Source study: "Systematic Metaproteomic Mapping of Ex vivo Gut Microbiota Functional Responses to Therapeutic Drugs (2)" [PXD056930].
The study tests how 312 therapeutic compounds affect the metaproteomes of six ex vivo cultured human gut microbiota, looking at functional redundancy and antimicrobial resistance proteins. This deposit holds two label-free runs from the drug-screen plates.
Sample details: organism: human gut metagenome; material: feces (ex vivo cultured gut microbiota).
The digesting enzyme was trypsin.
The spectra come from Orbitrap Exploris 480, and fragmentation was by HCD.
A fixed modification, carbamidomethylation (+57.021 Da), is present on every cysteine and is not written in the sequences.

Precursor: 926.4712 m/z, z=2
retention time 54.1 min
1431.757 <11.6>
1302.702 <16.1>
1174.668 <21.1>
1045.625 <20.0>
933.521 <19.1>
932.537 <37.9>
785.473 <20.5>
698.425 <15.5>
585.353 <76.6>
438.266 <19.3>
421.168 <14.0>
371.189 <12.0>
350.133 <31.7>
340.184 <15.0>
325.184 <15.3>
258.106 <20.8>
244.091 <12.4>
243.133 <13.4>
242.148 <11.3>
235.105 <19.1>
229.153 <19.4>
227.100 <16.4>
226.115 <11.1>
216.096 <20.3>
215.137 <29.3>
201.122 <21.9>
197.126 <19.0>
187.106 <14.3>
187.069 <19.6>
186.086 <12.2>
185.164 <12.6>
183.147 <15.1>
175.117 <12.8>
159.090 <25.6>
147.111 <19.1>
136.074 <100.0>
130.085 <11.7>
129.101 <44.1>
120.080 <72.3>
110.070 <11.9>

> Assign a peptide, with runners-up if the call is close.
- GEYAEQEIFSLPELVK - firm, 99%

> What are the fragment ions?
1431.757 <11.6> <y12>
1302.702 <16.1> <y11>
1174.668 <21.1> <y10>
1045.625 <20.0> <y9>
933.521 <19.1> <?>
932.537 <37.9> <y8>
785.473 <20.5> <y7>
698.425 <15.5> <y6>
585.353 <76.6> <y5>
438.266 <19.3> <?>
421.168 <14.0> <b4>
371.189 <12.0> <QEI internal>
350.133 <31.7> <b3>
340.184 <15.0> <LPE internal>
325.184 <15.3> <?>
258.106 <20.8> <EQ internal>
244.091 <12.4> <?>
243.133 <13.4> <EI internal>
242.148 <11.3> <?>
235.105 <19.1> <YA internal>
229.153 <19.4> <y2-17>
227.100 <16.4> <PE internal>
226.115 <11.1> <?>
216.096 <20.3> <?>
215.137 <29.3> <EI-28 internal>
201.122 <21.9> <SL internal>
197.126 <19.0> <?>
187.106 <14.3> <?>
187.069 <19.6> <b2>
186.086 <12.2> <?>
185.164 <12.6> <?>
183.147 <15.1> <?>
175.117 <12.8> <?>
159.090 <25.6> <?>
147.111 <19.1> <y1>
136.074 <100.0> <imm. Y>
130.085 <11.7> <y1-17>
129.101 <44.1> <y1-18>
120.080 <72.3> <imm. F>
110.070 <11.9> <?>

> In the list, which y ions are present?
y1, y5, y6, y7, y8, y9, y10, y11 and y12.

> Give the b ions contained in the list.
b2, b3 and b4.

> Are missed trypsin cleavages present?
Zero.